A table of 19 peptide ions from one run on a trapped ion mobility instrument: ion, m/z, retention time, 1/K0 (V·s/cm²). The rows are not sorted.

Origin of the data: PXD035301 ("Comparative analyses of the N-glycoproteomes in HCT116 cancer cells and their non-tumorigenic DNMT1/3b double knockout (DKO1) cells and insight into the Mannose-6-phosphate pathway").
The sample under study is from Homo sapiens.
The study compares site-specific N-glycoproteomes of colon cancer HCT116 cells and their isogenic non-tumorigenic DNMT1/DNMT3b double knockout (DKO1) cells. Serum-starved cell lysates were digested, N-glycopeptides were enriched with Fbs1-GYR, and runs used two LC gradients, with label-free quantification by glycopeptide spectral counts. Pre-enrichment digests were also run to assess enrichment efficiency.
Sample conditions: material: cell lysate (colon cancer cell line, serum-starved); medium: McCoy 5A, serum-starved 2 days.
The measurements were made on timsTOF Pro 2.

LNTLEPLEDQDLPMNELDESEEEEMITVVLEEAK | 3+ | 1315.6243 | 100.2 min | 1.177
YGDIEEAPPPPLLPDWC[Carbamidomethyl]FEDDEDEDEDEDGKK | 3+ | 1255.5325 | 85.5 min | 1.079
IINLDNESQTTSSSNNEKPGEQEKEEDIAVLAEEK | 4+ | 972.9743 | 52.9 min | 0.973
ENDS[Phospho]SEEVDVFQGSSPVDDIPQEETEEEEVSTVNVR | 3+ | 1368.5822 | 83.7 min | 1.155
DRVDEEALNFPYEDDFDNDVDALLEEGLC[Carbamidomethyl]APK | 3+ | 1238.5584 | 98.7 min | 1.111
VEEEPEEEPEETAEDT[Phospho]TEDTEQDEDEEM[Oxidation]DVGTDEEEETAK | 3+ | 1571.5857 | 53.1 min | 1.195
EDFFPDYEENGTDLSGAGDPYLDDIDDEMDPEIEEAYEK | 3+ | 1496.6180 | 96.2 min | 1.196
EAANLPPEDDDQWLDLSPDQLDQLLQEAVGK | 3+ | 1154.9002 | 100.6 min | 1.105
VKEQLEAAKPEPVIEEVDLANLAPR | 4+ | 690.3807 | 69.0 min | 0.869
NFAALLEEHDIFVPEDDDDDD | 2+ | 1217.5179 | 93.0 min | 1.236
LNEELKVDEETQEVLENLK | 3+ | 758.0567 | 74.5 min | 0.852
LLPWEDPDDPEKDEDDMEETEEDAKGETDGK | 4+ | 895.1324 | 61.7 min | 1.012
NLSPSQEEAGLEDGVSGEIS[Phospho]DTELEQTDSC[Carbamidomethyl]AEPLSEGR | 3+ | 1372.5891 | 76.7 min | 1.169
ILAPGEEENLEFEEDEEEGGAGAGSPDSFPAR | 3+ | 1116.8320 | 69.5 min | 1.207
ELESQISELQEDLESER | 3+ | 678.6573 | 74.1 min | 0.865
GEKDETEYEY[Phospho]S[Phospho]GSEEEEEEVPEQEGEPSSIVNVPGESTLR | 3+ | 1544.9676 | 73.8 min | 1.181
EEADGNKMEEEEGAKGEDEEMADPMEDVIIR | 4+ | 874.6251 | 61.0 min | 0.943
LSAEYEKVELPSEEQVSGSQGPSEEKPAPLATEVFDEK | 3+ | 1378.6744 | 68.2 min | 1.188
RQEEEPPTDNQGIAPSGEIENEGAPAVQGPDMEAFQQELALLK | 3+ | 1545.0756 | 91.8 min | 1.236